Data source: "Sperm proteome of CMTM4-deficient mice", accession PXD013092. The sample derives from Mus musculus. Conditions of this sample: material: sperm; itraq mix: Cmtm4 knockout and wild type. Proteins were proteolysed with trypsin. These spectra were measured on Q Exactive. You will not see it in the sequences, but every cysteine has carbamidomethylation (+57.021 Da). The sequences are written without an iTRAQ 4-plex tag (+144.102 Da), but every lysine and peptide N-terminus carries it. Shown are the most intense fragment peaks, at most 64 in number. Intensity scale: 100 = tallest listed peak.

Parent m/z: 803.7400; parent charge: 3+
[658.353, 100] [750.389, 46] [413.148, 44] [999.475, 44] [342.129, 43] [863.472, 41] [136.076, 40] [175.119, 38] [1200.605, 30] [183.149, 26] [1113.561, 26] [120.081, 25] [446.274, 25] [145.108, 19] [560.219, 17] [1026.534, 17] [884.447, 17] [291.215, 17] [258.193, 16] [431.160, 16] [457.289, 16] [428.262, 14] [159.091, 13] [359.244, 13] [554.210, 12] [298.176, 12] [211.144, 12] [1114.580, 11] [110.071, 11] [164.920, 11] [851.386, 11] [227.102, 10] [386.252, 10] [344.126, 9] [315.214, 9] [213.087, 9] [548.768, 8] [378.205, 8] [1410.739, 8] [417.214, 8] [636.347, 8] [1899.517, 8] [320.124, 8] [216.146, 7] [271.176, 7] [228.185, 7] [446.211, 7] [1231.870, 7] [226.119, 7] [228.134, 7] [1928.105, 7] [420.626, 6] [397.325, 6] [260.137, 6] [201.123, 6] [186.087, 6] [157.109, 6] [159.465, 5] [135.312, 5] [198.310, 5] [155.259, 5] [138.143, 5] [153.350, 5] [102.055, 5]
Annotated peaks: 102.06 is Imm-E | 136.08 is Imm-Y | 145.11 is whole tag | 157.11 is y1-H2O | 175.12 is y1 | 183.15 is internal-PL-CO | 186.09 is internal-NA | 201.12 is internal-LS | 211.14 is internal-PL | 213.09 is internal-PD | 227.10 is internal-PE | 228.13 is internal-IN | 258.19 is b1 | 271.18 is y2-NH3 | 298.18 is internal-PLS | 342.13 is internal-DPE | 359.24 is b2 | 428.26 is b3-H2O | 446.27 is b3 | 554.21 is internal-PDPED | 636.35 is y5 | 658.35 is b5 | 750.39 is y6 | 863.47 is y7 | 884.45 is b7 | 999.48 is b8 | 1026.53 is y8 | 1113.56 is y9 | 1200.61 is y10 | 1410.74 is y12
Matches:
1. LTSPDPEDPLSSYINANYIR	0.99
PTMs: only the fixed ones | Calculated monoisotopic mass: 2408.1982 Da | Share of listed intensity explained: 65% | Bonds covered: 13 of 19 | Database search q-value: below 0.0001 | Protein match: Tyrosine-protein phosphatase non-receptor type 5 (Ptpn5, P54830) | Precursor neutral mass: 2408.198 Da | Residues whose order the peaks leave open: P4-D5, P6-E7, P9-L10, A16-I19